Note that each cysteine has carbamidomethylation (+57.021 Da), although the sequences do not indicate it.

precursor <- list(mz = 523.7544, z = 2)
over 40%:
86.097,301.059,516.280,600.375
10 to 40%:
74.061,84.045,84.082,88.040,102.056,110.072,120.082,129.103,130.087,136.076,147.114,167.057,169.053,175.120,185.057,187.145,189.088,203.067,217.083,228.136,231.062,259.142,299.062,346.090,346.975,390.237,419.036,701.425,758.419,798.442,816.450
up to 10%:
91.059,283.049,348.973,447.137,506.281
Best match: DDDTPLGSVK
Confidence: 99%
PTMs: none
Calculated mass: 1045.4928 Da
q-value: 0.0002
Protein: Glucans biosynthesis glucosyltransferase H (mdoH, A0ABD0BKG4)
Observed mass: 1045.494 Da
Peak assignments: y1 147.114, y4 390.237, y6 600.375, y7 701.425, y8 816.450, b2 231.062, b3 346.090, b4 447.137, y1-H2O 129.103, y1-NH3 130.087, y8-H2O 798.442, a1 88.040, a2 203.067, internal-DT-CO 189.088, internal-DT 217.083, imm T 74.061, imm K-NH3 84.082, imm L/I 86.097

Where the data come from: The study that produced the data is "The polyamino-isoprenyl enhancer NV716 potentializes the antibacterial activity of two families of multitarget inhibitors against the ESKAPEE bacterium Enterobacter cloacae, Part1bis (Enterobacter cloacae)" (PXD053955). The biological material was derived from Enterobacter cloacae. The digestion used trypsin. The mass spectrometer used for acquisition was Q Exactive Plus. Multiply charged fragments may be listed at their singly charged m/z, since the data were charge-deconvoluted.